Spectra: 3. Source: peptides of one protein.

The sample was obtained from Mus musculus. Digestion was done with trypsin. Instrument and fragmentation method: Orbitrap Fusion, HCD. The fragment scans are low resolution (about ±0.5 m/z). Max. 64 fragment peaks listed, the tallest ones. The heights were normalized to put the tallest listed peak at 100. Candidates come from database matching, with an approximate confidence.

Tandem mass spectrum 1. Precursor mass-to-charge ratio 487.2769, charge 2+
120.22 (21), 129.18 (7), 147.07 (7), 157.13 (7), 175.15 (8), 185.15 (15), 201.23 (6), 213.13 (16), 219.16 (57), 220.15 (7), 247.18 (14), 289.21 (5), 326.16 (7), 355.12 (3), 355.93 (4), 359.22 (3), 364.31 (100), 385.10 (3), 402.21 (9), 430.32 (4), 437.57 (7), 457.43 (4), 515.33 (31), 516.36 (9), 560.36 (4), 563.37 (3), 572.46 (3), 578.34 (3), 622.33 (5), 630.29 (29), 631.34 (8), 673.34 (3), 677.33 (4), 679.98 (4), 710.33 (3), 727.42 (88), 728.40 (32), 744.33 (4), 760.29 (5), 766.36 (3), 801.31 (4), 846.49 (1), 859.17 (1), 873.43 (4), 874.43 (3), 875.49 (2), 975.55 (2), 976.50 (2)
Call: VFPDLLNR, probability 99%
Peaks accounted for:
120.22 21 immonium F
129.18 7 unassigned
147.07 7 unassigned
157.13 7 y1-H2O
175.15 8 y1
185.15 15 unassigned
201.23 6 unassigned
213.13 16 unassigned
219.16 57 a2
220.15 7 unassigned
247.18 14 b2
289.21 5 y2
326.16 7 b3-H2O
355.12 3 unassigned
355.93 4 unassigned
359.22 3 unassigned
364.31 100 y6++
385.10 3 unassigned
402.21 9 y3
430.32 4 unassigned
437.57 7 unassigned
457.43 4 unassigned
515.33 31 y4
516.36 9 y4 isotope
560.36 4 unassigned
563.37 3 unassigned
572.46 3 b5
578.34 3 unassigned
622.33 5 unassigned
630.29 29 y5
631.34 8 y5 isotope
673.34 3 unassigned
677.33 4 unassigned
679.98 4 unassigned
710.33 3 y6-NH3
727.42 88 y6
728.40 32 y6 isotope
744.33 4 unassigned
760.29 5 unassigned
766.36 3 unassigned
801.31 4 unassigned
846.49 1 unassigned
859.17 1 unassigned
873.43 4 unassigned
874.43 3 unassigned
875.49 2 unassigned
975.55 2 unassigned
976.50 2 unassigned

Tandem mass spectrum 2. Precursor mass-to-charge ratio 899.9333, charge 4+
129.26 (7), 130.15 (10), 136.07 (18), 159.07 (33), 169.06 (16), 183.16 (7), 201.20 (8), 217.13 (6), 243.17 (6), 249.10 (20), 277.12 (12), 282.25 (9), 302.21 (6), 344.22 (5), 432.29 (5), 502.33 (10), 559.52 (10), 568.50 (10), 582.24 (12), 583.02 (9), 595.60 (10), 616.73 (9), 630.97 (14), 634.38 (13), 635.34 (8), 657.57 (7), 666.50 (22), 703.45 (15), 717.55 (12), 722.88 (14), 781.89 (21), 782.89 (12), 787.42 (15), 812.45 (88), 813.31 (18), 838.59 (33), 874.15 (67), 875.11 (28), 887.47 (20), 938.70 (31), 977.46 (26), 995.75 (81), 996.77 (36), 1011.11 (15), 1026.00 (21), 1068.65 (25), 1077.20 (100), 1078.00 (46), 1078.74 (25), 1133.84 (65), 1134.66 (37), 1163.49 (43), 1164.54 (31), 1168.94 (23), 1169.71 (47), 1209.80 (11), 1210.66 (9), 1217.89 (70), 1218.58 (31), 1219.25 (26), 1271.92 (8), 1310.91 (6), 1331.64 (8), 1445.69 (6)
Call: IYNKDPMDWPALYNEALEEDADRVVVNNFR, probability 99%
Peaks accounted for:
129.26 7 unassigned
130.15 10 unassigned
136.07 18 immonium Y
159.07 33 immonium W
169.06 16 unassigned
183.16 7 unassigned
201.20 8 unassigned
217.13 6 unassigned
243.17 6 unassigned
249.10 20 a2
277.12 12 b2
282.25 9 unassigned
302.21 6 unassigned
344.22 5 unassigned
432.29 5 unassigned
502.33 10 b4-NH3 or y8++
559.52 10 unassigned
568.50 10 unassigned
582.24 12 b9++
583.02 9 unassigned
595.60 10 y10++
616.73 9 unassigned
630.97 14 b10++
634.38 13 b5
635.34 8 unassigned
657.57 7 unassigned
666.50 22 b11++
703.45 15 a6
717.55 12 y12++
722.88 14 b12++
781.89 21 y13++
782.89 12 unassigned
787.42 15 unassigned
812.45 88 y21+++
813.31 18 unassigned
838.59 33 y14++
874.15 67 y15++
875.11 28 unassigned
887.47 20 unassigned
938.70 31 y16++
977.46 26 b8
995.75 81 y17++
996.77 36 unassigned
1011.11 15 unassigned
1026.00 21 unassigned
1068.65 25 unassigned
1077.20 100 y18++
1078.00 46 unassigned
1078.74 25 unassigned
1133.84 65 y19++
1134.66 37 unassigned
1163.49 43 b9
1164.54 31 b9 isotope
1168.94 23 y20++
1169.71 47 unassigned
1209.80 11 unassigned
1210.66 9 unassigned
1217.89 70 y21++
1218.58 31 unassigned
1219.25 26 unassigned
1271.92 8 unassigned
1310.91 6 y22++
1331.64 8 b11
1445.69 6 unassigned

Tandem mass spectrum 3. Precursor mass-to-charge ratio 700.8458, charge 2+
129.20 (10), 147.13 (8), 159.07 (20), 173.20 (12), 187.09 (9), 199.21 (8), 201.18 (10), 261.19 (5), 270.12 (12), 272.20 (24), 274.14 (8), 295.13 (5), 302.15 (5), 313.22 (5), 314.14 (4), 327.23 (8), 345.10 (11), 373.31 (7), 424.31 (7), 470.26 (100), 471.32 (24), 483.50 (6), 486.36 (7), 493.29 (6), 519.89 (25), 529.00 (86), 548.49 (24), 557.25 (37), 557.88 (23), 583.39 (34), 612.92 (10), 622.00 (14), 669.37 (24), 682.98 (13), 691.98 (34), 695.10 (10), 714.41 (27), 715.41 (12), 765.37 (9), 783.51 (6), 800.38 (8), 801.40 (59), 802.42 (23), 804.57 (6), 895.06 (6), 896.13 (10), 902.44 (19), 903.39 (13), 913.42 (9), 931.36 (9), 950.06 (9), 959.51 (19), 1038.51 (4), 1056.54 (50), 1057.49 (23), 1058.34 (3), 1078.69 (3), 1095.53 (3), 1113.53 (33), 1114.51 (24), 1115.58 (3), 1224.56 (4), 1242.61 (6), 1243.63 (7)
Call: ASEGPGTSMLPTPR, probability 99%
Peaks accounted for:
129.20 10 unassigned
147.13 8 unassigned
159.07 20 b2
173.20 12 unassigned
187.09 9 unassigned
199.21 8 unassigned
201.18 10 unassigned
261.19 5 unassigned
270.12 12 b3-H2O
272.20 24 y2
274.14 8 unassigned
295.13 5 unassigned
302.15 5 unassigned
313.22 5 unassigned
314.14 4 unassigned
327.23 8 b4-H2O
345.10 11 b4
373.31 7 y3
424.31 7 b5-H2O
470.26 100 y4
471.32 24 y4 isotope
483.50 6 unassigned
486.36 7 unassigned
493.29 6 unassigned
519.89 25 y10-H2O++
529.00 86 y10++
548.49 24 y11-H2O++
557.25 37 y11++
557.88 23 unassigned
583.39 34 y5
612.92 10 y12-H2O++
622.00 14 y12++
669.37 24 b8-H2O
682.98 13 unassigned
691.98 34 precursor-H2O++
695.10 10 unassigned
714.41 27 y6
715.41 12 y6 isotope
765.37 9 unassigned
783.51 6 y7-H2O
800.38 8 b9-H2O
801.40 59 y7
802.42 23 y7 isotope
804.57 6 unassigned
895.06 6 unassigned
896.13 10 unassigned
902.44 19 y8
903.39 13 y8 isotope
913.42 9 b10-H2O
931.36 9 b10
950.06 9 unassigned
959.51 19 y9
1038.51 4 y10-H2O
1056.54 50 y10
1057.49 23 y10 isotope
1058.34 3 unassigned
1078.69 3 unassigned
1095.53 3 y11-H2O
1113.53 33 y11
1114.51 24 y11 isotope
1115.58 3 unassigned
1224.56 4 y12-H2O
1242.61 6 y12
1243.63 7 unassigned

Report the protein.
Melanoma-associated antigen E1 (Magee1, Q6PCZ4).

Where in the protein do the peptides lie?
ASEGPGTSMLPTPR (50-63), IYNKDPMDWPALYNEALEEDADRVVVNNFR (643-672), VFPDLLNR (743-750).

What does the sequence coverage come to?
Together they cover 52 out of 918 residues (6%).